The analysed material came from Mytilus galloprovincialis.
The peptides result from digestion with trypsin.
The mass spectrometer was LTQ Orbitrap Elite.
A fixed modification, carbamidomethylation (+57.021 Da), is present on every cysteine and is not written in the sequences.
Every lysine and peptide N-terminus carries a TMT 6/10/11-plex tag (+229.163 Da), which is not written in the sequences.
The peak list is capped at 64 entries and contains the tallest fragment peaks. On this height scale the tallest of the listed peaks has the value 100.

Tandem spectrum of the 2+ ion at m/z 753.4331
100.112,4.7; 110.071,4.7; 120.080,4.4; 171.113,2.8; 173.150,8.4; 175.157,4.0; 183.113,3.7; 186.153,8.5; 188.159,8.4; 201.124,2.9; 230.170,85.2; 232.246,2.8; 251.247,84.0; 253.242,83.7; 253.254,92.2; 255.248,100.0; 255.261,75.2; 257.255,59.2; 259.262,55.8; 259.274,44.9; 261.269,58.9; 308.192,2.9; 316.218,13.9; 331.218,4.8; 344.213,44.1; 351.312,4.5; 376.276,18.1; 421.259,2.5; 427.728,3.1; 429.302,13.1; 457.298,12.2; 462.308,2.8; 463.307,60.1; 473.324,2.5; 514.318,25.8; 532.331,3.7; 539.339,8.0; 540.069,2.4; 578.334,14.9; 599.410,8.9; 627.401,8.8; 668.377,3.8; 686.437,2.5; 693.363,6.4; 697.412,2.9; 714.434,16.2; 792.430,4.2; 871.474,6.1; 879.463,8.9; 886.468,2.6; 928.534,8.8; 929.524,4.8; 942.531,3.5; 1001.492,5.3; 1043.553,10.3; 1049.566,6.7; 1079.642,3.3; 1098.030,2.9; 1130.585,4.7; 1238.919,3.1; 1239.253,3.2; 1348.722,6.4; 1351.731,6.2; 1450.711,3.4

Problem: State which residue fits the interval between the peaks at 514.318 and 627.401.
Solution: That is a gap of 113.083, so it matches leucine or isoleucine (L/I) (residue mass 113.084).

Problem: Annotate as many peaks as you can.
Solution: y1 +K (376.276), y2 +S (463.307), y3 +N[Deamidated] (578.334), y4 +D (693.363), y5 +V (792.430), y6 +S (879.463), y8 +GL (1049.566), b1 +N (344.213), b2 +L (457.298), b3 +G (514.318), b4 +L (627.401), b5 +S (714.434), b7 +VD (928.534), b8 +N[Deamidated] (1043.553), b9 +S (1130.585), b5-NH3 (697.412), a1 (316.218), a2 (429.302), a4 (599.410), a5 (686.437), tag ion (230.170)

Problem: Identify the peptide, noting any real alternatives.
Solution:
  NLGLSVDN[Deamidated]SK | high